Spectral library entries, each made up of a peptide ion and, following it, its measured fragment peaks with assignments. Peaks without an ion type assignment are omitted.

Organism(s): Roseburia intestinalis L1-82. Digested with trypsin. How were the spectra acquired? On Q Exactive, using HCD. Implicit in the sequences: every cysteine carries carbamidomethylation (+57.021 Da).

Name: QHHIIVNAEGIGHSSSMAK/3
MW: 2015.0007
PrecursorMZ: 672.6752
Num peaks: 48
147.113 48 y1
214.118 19 internal VN
218.150 37 y2
223.155 65 internal HI-CO
248.114 74 b2-H2O
249.098 100 b2-NH3
251.150 59 internal HI
258.109 9 internal AEG
266.124 57 b2
306.174 7 b5-H2O^2
327.202 17 internal IVN
364.234 18 internal HII
374.176 15 y7^2
385.173 44 b3-H2O
386.156 74 b3-NH3
402.686 23 y8^2
403.184 45 b3
412.730 28 b7-H2O^2
448.248 19 b8-H2O^2
463.302 8 internal HIIV
487.740 18 y10^2
498.258 26 b4-H2O
499.239 52 b4-NH3
516.267 17 b4
523.255 27 y5
610.287 49 y6
611.340 20 b5-H2O
612.327 37 b5-NH3
629.350 15 b5
644.801 8 y13^2
667.001 7 precursor-NH3^3
711.397 8 b6-NH3
747.347 22 y7
750.876 23 y15^2
804.365 95 y8
825.436 8 b7-NH3
875.952 20 y17^2
896.475 8 b8-NH3
913.504 7 b8
917.450 16 y9
974.472 64 y10
1082.539 7 b10-NH3
1099.563 9 b10
1103.513 26 y11
1174.549 21 y12
1288.596 22 y13
1387.659 15 y14
1500.748 9 y15
P(correct): 0.99

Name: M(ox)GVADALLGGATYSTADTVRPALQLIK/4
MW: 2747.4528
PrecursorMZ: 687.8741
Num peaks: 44
205.064 21 b2
212.103 14 internal GAT-H2O
228.134 16 internal GVA
230.113 18 internal GAT
237.123 44 internal TY-CO
240.134 9 b3-CH4SO
242.150 9 internal LQ
258.108 14 internal ADA
260.197 29 y2
265.118 12 internal TY
276.137 15 a3
287.135 16 internal GGAT
300.155 8 internal DAL
304.132 43 b3
347.172 8 a4
371.192 9 internal ADAL
373.281 14 y3
375.169 15 b4
472.185 11 b5-H2O
490.196 14 b5
497.235 18 b6-CH4SO
543.222 15 b6-H2O
561.234 38 b6
569.869 12 y10^2
610.319 26 b7-CH4SO
646.322 20 a7
656.307 17 b7-H2O
662.900 14 y12^2
674.317 74 b7
713.424 30 y13^2
756.940 100 y14^2
782.512 12 y7
787.400 11 b8
838.472 62 y15^2
888.995 44 y16^2
901.443 10 b10
924.515 11 y17^2
953.025 16 y18^2
972.535 43 y19-H2O^2
981.535 52 y19^2
1029.574 9 y20-NH3^2
1138.736 10 y10
1324.795 9 y12
1512.874 14 y14
P(correct): 0.99

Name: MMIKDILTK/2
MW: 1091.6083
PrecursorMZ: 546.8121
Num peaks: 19
84.081 58 imm K-NH3
86.097 100 imm L/I
88.040 11 imm D
104.053 44 imm M
129.102 73 y1-H2O
130.086 19 y1-NH3
147.113 30 y1
235.093 27 a2
248.160 14 y2
263.088 23 b2
357.212 5 internal IKD
361.244 5 y3
415.769 5 y7^2
470.297 8 internal IKDI
474.328 6 y4
589.354 7 y5
717.449 16 y6
830.536 15 y7
961.574 7 y8
P(correct): 0.99

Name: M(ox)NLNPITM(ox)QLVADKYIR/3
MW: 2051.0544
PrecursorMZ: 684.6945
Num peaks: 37
171.113 9 internal VA
175.119 29 y1
183.149 36 internal PI-CO
197.128 9 internal IT-H2O
198.087 23 b2-CH4SO
211.144 16 internal PI
212.103 11 internal NP
215.139 9 internal IT
228.134 17 internal NL
245.059 24 b2-NH3
262.085 100 b2
288.202 9 y2
294.181 12 internal PIT-H2O
311.171 24 b3-CH4SO
312.191 21 internal PIT
325.187 23 internal LNP
358.143 11 b3-NH3
375.169 55 b3
377.148 11 internal TM(ox)Q
451.266 15 y3
472.185 11 b4-NH3
489.213 17 b4
579.361 42 y4
645.363 17 y11-CH4SO^2
677.363 21 y11^2
694.390 17 y5
750.432 32 y13-CH4SO^2
765.425 55 y6
782.432 58 y13^2
839.452 11 y14^2
864.492 64 y7
977.578 32 y8
1105.637 23 y9
1188.676 14 y10-CH4SO
1252.671 9 y10
1289.720 27 y11-CH4SO
1353.719 18 y11
P(correct): 0.99